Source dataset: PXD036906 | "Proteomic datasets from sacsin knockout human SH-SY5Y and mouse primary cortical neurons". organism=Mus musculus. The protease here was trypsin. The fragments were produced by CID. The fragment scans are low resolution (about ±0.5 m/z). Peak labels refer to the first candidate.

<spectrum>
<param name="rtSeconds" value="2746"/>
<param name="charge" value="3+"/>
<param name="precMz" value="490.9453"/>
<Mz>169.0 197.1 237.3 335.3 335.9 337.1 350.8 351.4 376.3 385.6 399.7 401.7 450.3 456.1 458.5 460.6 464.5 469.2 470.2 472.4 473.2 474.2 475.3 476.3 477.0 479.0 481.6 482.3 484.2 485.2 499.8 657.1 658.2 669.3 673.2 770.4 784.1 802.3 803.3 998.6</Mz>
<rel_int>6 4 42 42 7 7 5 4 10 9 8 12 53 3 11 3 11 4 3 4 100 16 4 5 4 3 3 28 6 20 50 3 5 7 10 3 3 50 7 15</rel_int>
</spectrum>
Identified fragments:
376.3: y(1) +K[TMT6plex]
669.3: y(4) +PVP
335.3: y(4)(2+)
399.7: y(5)(2+) +E
464.5: y(6)(2+) +E
673.2: b(5)
337.1: b(5)(2+)
802.3: b(6) +E
401.7: b(6)(2+)
450.3: b(7)(2+) +P
237.3: y(2)(2+) or b(3)(2+)
473.2: y(2) or b(3)
499.8: y(7)(2+) or b(8)(2+)
998.6: y(7) or b(8)
485.2: precursor-18(3+)
803.3: b(6) iso1
Best hit: [TMT6plex]-GGEAEEPVPK[TMT6plex]
How sure: 99%
Next best: none close
PTMs: a TMT 6/10/11-plex tag on the N-terminus and a TMT 6/10/11-plex tag on K10 | Formula: C59[13C]8H109N13[15N]2O21 | Error: +0.6 ppm | Intensity explained: 75% | From protein: Protein bassoon (Bsn, O88737) | Protein positions: 671-680 | Organism: Mus musculus | Order taken from the database: G1-A4, V8-P9